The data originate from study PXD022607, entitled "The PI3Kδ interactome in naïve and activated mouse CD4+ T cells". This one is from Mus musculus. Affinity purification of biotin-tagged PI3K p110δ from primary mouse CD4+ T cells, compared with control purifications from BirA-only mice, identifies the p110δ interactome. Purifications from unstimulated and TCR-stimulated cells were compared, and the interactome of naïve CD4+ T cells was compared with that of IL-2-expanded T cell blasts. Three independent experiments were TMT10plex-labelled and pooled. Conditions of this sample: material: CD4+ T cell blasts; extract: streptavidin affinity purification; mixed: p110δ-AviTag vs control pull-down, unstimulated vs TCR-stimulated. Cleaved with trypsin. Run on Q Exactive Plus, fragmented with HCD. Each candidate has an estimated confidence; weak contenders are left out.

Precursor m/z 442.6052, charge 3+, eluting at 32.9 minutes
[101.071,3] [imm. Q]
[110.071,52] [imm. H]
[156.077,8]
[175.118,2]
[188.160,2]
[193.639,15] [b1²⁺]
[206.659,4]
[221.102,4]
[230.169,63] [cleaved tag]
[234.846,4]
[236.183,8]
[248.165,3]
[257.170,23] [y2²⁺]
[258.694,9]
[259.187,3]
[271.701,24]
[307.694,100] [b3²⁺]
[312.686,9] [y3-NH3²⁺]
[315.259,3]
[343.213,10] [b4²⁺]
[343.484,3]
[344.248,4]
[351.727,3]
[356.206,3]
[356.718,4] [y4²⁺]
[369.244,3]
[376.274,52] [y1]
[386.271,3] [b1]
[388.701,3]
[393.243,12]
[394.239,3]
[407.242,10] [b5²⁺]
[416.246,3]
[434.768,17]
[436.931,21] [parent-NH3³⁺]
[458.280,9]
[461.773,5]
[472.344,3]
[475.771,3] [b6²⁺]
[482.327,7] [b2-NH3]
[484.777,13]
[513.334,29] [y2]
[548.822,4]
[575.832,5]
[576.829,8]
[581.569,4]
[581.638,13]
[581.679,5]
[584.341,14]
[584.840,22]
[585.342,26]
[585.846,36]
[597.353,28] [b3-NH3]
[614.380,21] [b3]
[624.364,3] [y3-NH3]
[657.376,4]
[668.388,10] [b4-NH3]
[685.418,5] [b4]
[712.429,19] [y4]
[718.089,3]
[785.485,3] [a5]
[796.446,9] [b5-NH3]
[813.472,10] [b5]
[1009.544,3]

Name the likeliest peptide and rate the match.
1. [TMT6plex]-RIDAQHK[TMT6plex] (secure)